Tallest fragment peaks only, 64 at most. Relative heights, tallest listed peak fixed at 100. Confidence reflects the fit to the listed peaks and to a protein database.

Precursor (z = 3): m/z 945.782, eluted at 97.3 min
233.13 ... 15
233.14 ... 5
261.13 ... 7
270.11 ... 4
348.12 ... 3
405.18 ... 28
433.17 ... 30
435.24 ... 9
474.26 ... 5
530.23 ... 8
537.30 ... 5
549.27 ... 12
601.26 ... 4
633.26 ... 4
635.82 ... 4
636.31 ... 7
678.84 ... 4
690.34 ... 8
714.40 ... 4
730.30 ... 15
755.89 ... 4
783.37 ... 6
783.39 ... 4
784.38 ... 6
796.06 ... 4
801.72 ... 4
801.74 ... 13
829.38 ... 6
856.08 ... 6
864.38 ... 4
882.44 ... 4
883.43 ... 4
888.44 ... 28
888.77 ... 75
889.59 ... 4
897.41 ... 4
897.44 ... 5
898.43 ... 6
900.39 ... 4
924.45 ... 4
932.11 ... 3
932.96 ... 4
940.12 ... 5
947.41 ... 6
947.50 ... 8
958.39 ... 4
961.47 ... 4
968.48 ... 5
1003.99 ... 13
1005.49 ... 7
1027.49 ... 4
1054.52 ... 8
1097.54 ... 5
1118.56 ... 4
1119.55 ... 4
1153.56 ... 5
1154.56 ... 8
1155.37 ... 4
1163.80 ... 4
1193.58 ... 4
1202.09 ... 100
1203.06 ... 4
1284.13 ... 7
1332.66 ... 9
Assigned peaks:
435.24  y3 +PYR
549.27  y4 +N
636.31  y5 +S
783.39  y6 +F
897.41  y7 +N
1097.54  y9 +SL
882.44  y15++
932.96  y16++ +T
968.48  y17++ +A
1003.99  y18++ +A
1153.56  y21++ +AEV
1202.09  y22++ +P
888.44  y24+++ +PY
270.11  b3 +GDP
433.17  b4 +Y
530.23  b5 +P
601.26  b6 +A
730.30  b7 +E
829.38  b8 +V
690.34  b14++
924.45  y16-NH3++
1193.58  y22-NH3++
405.18  a4
940.12  prec-NH3+++
233.13  int(PY-CO)
261.13  int(PY)
348.12  int(MT[+27.9949]S)
888.77  y24+++ 13C
Top hit: GDPYPAEVAATVHAVMT[+27.9949]SLNFSNPYR - 0.75
Neutral mass: 2834.324 Da

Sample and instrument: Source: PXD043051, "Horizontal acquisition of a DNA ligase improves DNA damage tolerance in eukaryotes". Sample origin: Adineta vaga. The sample: material: whole animal soluble protein extract. The protease here was trypsin. Instrument for these spectra: timsTOF Pro.